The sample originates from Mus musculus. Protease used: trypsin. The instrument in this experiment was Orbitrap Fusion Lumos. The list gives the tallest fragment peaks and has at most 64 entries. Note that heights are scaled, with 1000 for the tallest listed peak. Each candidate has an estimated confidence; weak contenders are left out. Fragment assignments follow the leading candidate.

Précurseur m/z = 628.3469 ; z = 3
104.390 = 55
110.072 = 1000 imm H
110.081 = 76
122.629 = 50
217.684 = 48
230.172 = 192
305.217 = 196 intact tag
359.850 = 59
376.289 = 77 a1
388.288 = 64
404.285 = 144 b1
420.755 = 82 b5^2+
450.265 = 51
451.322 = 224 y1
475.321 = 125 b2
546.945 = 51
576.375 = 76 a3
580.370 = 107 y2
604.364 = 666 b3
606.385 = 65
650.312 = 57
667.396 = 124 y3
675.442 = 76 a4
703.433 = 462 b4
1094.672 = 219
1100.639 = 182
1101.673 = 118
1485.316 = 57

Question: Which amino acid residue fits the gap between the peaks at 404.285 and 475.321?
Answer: The step is 71.036; alanine (A) has residue mass 71.037 and matches it.

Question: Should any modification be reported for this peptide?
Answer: Yes, specifically a TMTpro tag on the N-terminus and a TMTpro tag on K12.

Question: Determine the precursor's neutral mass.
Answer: The neutral mass is 1882.019 Da, from (m/z − 1.00728) × 3.

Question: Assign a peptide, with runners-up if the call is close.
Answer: [TMTpro]-VAEVHSGTMSEK[TMTpro]
ID confidence: firm

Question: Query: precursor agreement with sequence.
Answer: We calculate m/z 628.3445, so the error is +3.9 ppm.